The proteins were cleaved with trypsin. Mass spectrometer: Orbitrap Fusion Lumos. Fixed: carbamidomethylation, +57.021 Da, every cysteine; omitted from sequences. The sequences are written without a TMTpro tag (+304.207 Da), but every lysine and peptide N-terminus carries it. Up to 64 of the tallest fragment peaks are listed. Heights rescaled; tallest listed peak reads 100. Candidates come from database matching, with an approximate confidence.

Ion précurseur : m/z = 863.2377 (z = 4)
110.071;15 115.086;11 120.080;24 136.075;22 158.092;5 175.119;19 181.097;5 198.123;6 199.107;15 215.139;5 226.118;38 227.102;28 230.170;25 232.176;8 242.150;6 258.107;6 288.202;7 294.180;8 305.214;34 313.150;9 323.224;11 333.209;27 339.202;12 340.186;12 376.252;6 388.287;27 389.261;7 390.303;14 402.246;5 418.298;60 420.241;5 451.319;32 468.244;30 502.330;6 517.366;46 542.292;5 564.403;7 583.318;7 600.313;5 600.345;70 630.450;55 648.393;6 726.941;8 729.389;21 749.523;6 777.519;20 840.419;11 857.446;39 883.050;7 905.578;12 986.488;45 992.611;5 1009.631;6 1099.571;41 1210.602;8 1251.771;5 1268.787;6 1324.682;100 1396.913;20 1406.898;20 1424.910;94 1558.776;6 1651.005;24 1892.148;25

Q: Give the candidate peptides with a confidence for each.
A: IVIFQSKPEIQYAPQLEQEPTNLR (0.99)

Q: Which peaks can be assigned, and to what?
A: F immonium 120.080 | Y immonium 136.075 | y1-NH3 158.092 | y1 175.119 | int PT-H2O 181.097 | int PQ-CO 198.123 | int PT 199.107 | int PQ 226.118 | int PE 227.102 | int IQ 242.150 | int EQ 258.107 | y2 288.202 | tag ion 305.214 | int PTN 313.150 | int PQL 339.202 | int PEI 340.186 | a1 390.303 | y3 402.246 | b1 418.298 | int PEIQ 468.244 | b2 517.366 | y5-NH3 583.318 | y5 600.345 | b3 630.450 | y6 729.389 | a4 749.523 | b4 777.519 | y7-NH3 840.419 | y7 857.446 | b5 905.578 | y8 986.488 | b6 992.611 | y9 1099.571 | y10-NH3 1210.602 | y11 1324.682 | a7 1396.913 | b7-H2O 1406.898 | b7 1424.910 | y13 1558.776 | b9 1651.005 | b11 1892.148